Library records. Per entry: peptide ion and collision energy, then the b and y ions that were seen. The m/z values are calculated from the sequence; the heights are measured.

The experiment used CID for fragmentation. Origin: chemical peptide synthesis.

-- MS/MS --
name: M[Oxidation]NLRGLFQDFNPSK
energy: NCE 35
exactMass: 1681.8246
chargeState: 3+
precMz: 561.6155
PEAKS
166.102 [1] y3++
223.124 [1] y4++
234.145 [4] y2+
262.086 [9] b2+
266.139 [2] b4++
294.650 [2] b5++
296.658 [4] y5++
331.198 [28] y3+
351.192 [12] b6++
354.172 [2] y6++
375.170 [7] b3+
418.201 [24] y7++
424.726 [24] b7++
445.241 [16] y4+
488.755 [62] b8++
491.735 [39] y8++
531.271 [11] b4+
546.269 [32] b9++
548.277 [6] y9++
588.292 [6] b5+
592.309 [50] y5+
619.803 [12] b10++
654.838 [26] y11++
676.824 [25] b11++
701.376 [52] b6+
707.336 [100] y6+
711.380 [36] y12++
725.351 [3] b12++
768.867 [15] b13++
835.394 [51] y7+
848.445 [30] b7+
976.503 [4] b8+
982.463 [15] y8+
1091.530 [2] b9+
1095.547 [1] y9+
1152.568 [1] y10+
1238.599 [1] b10+
1352.642 [1] b11+
1421.754 [1] y12+

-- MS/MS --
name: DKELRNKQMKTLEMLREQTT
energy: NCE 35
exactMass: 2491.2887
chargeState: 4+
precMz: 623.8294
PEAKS
187.090 [3] b3++
221.113 [8] y2+
244.129 [10] b2+
252.805 [2] b6+++
295.503 [1] b7+++
321.682 [3] b5++
338.189 [2] b8+++
349.172 [2] y3+
373.172 [11] b3+
374.203 [4] y6++
424.568 [9] b10+++
439.724 [4] y7++
442.751 [17] b7++
450.575 [6] y11+++
458.250 [12] b11+++
478.214 [6] y4+
486.256 [13] b4+
494.255 [5] y12+++
495.945 [34] b12+++
504.245 [6] y8++
506.780 [16] b8++
536.941 [16] y13+++
538.959 [79] b13+++
572.301 [28] b9++
582.639 [59] b14+++
611.311 [100] y10++
617.654 [6] y15+++
634.315 [39] y5+
636.348 [40] b10++
642.357 [8] b5+
669.687 [11] y16+++
672.368 [44] b16+++
675.358 [5] y11++
686.872 [26] b11++
707.382 [49] y17+++
715.382 [55] b17+++
740.879 [11] y12++
743.414 [44] b12++
747.400 [68] y6+
756.400 [19] b6+
804.908 [11] y13++
807.935 [49] b13++
873.456 [25] b14++
878.440 [38] y7+
884.495 [13] b7+
925.977 [1] y15++
929.997 [6] b15++
1007.483 [13] y8+
1012.553 [2] b8+
1060.569 [1] y17++
1072.569 [3] b17++
1120.567 [4] y9+
1136.599 [4] b18++
1143.594 [2] b9+
1189.138 [1] y19++
1221.614 [1] y10+
1271.689 [1] b10+
1349.709 [1] y11+
1485.821 [1] b12+

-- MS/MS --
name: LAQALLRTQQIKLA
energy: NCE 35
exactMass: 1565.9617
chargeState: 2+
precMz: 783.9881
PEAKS
313.187 [2] b3+
331.234 [6] y3+
384.224 [3] b4+
401.245 [1] y7++
434.274 [1] b8++
444.318 [3] y4+
479.296 [1] y8++
497.308 [6] b5+
498.303 [4] b9++
562.333 [27] b10++
572.377 [1] y5+
592.380 [1] y10++
610.392 [6] b6+
618.875 [15] b11++
682.922 [6] b12++
691.928 [5] y12++
700.435 [2] y6+
727.446 [2] y13++
739.464 [100] b13++
766.493 [21] b7+
801.483 [2] y7+
867.541 [5] b8+
957.584 [5] y8+
995.600 [15] b9+
1070.668 [7] y9+
1123.658 [23] b10+
1183.752 [2] y10+
1236.742 [54] b11+
1254.789 [4] y11+
1364.837 [2] b12+
1382.848 [1] y12+

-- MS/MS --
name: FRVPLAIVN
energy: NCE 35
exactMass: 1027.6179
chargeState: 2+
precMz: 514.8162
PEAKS
232.129 [7] y2+
304.177 [1] b2+
342.713 [1] b6++
345.213 [2] y3+
399.255 [45] b7++
403.245 [2] b3+
416.250 [1] y4+
441.282 [1] y8++
448.789 [100] b8++
500.298 [1] b4+
529.334 [1] y5+
613.382 [2] b5+
626.387 [1] y6+
684.419 [8] b6+
725.456 [1] y7+
797.503 [29] b7+
881.557 [1] y8+
896.572 [6] b8+

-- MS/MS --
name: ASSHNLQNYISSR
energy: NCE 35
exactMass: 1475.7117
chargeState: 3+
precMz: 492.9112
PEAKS
159.076 [1] b2+
175.095 [6] y3++
175.119 [6] y1+
192.087 [1] b4++
231.637 [2] y4++
246.108 [1] b3+
249.109 [6] b5++
262.151 [4] y2+
305.651 [3] b6++
313.169 [4] y5++
349.183 [66] y3+
369.680 [26] b7++
370.190 [26] y6++
383.167 [4] b4+
426.702 [25] b8++
434.220 [6] y7++
462.267 [100] y4+
508.233 [63] b9++
547.783 [7] y9++
564.775 [33] b10++
608.291 [7] b11++
610.294 [8] b6+
616.313 [1] y10++
625.330 [25] y5+
651.807 [7] b12++
659.829 [9] y11++
738.353 [13] b7+
739.373 [25] y6+
852.396 [6] b8+
867.432 [1] y7+
980.516 [1] y8+
1015.459 [4] b9+

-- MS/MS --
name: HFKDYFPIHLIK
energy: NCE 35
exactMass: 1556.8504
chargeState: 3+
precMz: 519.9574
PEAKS
147.113 [1] y1+
187.144 [1] y3++
207.118 [1] b3++
255.674 [2] y4++
260.197 [5] y2+
264.632 [1] b4++
285.135 [13] b2+
312.216 [3] y5++
346.164 [7] b5++
360.742 [62] y6++
373.281 [6] y3+
413.230 [4] b3+
419.698 [60] b6++
434.276 [10] y7++
468.224 [12] b7++
510.340 [40] y4+
524.766 [1] b8++
528.257 [8] b4+
573.321 [3] y9++
593.296 [13] b9++
623.424 [9] y5+
637.369 [16] y10++
649.838 [40] b10++
691.320 [6] b5+
706.380 [65] b11++
710.903 [8] y11++
720.477 [100] y6+
838.388 [26] b6+
867.545 [3] y7+
935.441 [1] b7+
1030.608 [1] y8+
1048.525 [1] b8+
1145.635 [1] y9+

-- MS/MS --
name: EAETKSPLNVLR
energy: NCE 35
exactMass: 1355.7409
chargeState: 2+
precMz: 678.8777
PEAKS
201.087 [1] b2+
288.203 [3] y2+
330.130 [3] b3+
356.229 [1] y6++
372.182 [1] b7++
387.271 [2] y3+
399.745 [1] y7++
431.177 [5] b4+
463.793 [4] y8++
485.746 [1] b9++
501.314 [4] y4+
514.317 [20] y9++
535.280 [1] b10++
559.272 [5] b5+
578.838 [4] y10++
591.822 [1] b11++
614.356 [12] y11++
614.398 [12] y5+
646.304 [11] b6+
711.451 [62] y6+
743.357 [1] b7+
798.483 [100] y7+
856.441 [1] b8+
926.578 [17] y8+
970.484 [1] b9+
1027.626 [12] y9+
1069.552 [1] b10+
1156.668 [1] y10+
1182.636 [2] b11+
1227.706 [1] y11+

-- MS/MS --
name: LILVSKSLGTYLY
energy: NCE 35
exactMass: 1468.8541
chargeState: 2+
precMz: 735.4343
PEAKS
227.175 [15] b2+
295.165 [23] y2+
340.259 [27] b3+
371.247 [1] b7++
439.328 [26] b4+
456.300 [1] b9++
458.229 [20] y3+
472.758 [1] y8++
506.824 [2] b10++
516.274 [1] y9++
526.360 [13] b5+
559.276 [8] y4+
565.808 [5] y10++
588.355 [54] b11++
616.298 [27] y5+
622.350 [33] y11++
644.897 [100] b12++
654.455 [13] b6+
678.892 [2] y12++
729.382 [1] y6+
741.487 [5] b7+
816.414 [12] y7+
854.571 [62] b8+
911.592 [17] b9+
944.509 [29] y8+
1012.640 [53] b10+
1031.541 [79] y9+
1130.609 [29] y10+
1175.703 [62] b11+
1243.693 [30] y11+
1288.787 [7] b12+
1356.777 [1] y12+

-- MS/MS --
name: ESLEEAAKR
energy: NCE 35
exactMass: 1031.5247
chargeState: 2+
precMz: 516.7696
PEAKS
175.119 [24] y1+
217.082 [6] b2+
223.148 [1] y4++
287.669 [4] y5++
303.214 [19] y2+
330.166 [11] b3+
352.190 [12] y6++
374.251 [35] y3+
408.732 [72] y7++
429.714 [1] b8++
445.288 [75] y4+
452.248 [69] y8++
459.209 [10] b4+
574.331 [100] y5+
588.251 [4] b5+
659.288 [3] b6+
703.373 [75] y6+
730.325 [9] b7+
816.457 [23] y7+
858.420 [4] b8+
903.489 [1] y8+

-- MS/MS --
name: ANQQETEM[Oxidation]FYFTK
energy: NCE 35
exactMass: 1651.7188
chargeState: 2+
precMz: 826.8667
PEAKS
248.160 [14] y2+
314.146 [12] b3+
395.229 [95] y3+
442.204 [15] b4+
558.292 [69] y4+
571.247 [28] b5+
606.268 [1] y9++
670.297 [5] y10++
672.295 [9] b6+
705.361 [50] y5+
734.327 [62] y11++
791.348 [11] y12++
801.337 [16] b7+
852.396 [54] y6+
948.373 [15] b8+
981.439 [54] y7+
1082.486 [100] y8+
1095.441 [27] b9+
1211.529 [70] y9+
1258.505 [75] b10+
1339.588 [43] y10+
1405.573 [33] b11+
1467.646 [5] y11+
1506.621 [16] b12+

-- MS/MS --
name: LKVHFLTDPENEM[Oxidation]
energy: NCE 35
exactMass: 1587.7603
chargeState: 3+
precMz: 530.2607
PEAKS
166.053 [6] y1+
171.131 [1] b3++
242.186 [1] b2+
295.096 [3] y2+
313.195 [2] b5++
341.255 [1] b3+
369.737 [11] b6++
409.139 [3] y3+
420.261 [4] b7++
477.774 [21] b8++
478.314 [12] b4+
538.181 [1] y4+
590.822 [13] b10++
624.764 [1] y10++
625.382 [2] b5+
635.234 [5] y5+
647.843 [35] b11++
674.298 [1] y11++
712.364 [100] b12++
738.345 [1] y12++
738.466 [1] b6+
750.261 [1] y6+
839.514 [1] b7+
851.309 [1] y7+
954.541 [3] b8+
1111.461 [1] y9+
1180.636 [1] b10+